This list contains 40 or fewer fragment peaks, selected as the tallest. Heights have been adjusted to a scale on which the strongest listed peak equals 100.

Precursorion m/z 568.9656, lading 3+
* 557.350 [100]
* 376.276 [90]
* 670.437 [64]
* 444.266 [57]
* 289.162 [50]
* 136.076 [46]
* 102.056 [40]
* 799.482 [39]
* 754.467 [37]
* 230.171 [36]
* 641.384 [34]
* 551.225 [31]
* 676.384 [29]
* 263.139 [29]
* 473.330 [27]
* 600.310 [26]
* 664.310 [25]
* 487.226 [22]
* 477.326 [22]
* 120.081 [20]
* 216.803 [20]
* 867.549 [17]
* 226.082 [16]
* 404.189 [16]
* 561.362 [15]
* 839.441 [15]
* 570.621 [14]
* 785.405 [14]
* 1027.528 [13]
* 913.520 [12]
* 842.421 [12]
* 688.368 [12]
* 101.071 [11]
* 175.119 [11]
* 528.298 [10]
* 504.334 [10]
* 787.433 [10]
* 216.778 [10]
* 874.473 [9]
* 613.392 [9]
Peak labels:
y_1: 175.12
y_2: 289.16
y_3: 404.19
y_4: 551.23
y_5: 664.31
b_2: 444.27
b_3: 557.35
b_4: 670.44
b_5: 799.48
b_6: 913.52
y_4-CH4SO: 487.23
y_5-CH4SO: 600.31
immonium Q: 101.07
immonium E: 102.06
intact tag: 230.17
Candidate: (tmt)-VDILENQLM(ox)DNR - high, 99%
Chemical formula: C68[13C]4H122N19[15N]O25S | Monoisotopic mass: 1703.8715 Da | Mass error: +2.0 ppm | Precursor neutral mass: 1703.875 Da

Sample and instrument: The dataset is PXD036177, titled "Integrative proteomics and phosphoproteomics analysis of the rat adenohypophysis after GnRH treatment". Species of origin: Rattus norvegicus. The sample: material: adenohypophysis; multiplexed conditions: negative control and GnRH (gonadorelin) treated. Proteins were subjected to digestion with trypsin. MS2 spectra: HCD, acquired on Q Exactive HF.